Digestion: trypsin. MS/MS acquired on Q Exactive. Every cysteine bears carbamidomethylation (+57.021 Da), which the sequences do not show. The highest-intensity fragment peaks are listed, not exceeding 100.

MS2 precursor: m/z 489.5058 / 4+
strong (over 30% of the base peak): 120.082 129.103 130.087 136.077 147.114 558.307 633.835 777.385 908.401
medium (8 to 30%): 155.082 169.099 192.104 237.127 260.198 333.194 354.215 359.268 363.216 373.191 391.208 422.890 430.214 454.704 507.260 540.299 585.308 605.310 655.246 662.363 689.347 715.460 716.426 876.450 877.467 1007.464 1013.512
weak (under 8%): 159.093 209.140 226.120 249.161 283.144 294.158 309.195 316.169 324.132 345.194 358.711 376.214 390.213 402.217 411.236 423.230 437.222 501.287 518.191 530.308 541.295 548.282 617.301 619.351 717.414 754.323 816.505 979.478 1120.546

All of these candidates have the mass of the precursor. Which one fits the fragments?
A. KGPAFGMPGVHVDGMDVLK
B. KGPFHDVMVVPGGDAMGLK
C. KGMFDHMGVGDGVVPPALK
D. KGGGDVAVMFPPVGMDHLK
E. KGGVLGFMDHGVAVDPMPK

A
Matched fragment ions of the b and y series: 15 for A, 3 for B, 2 for C, 3 for D and 1 for E.

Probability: 99%
Matched peaks: 558.31 = b6, 120.08 = immonium F, 633.84 = y12^2+, 147.11 = y1, 777.39 = y7, 129.10 = y1-H2O, 130.09 = y1-NH3, 507.26 = y9^2+, 662.36 = y6, 354.22 = b4, 260.20 = y2, 391.21 = internal PGVH, 876.45 = y8, 155.08 = internal GP, 373.19 = internal GPAF, 540.30 = b6-H2O, 422.89 = y12^3+, 430.21 = y8-NH3^2+, 585.31 = y11^2+, 689.35 = b7, 1013.51 = y9, 359.27 = y3, 605.31 = internal PGVHVD, 169.10 = b2-NH3, 226.12 = internal GPA, 316.17 = internal PAF, 548.28 = y10-NH3^2+, 501.29 = b5, 294.16 = internal GVH, 530.31 = a6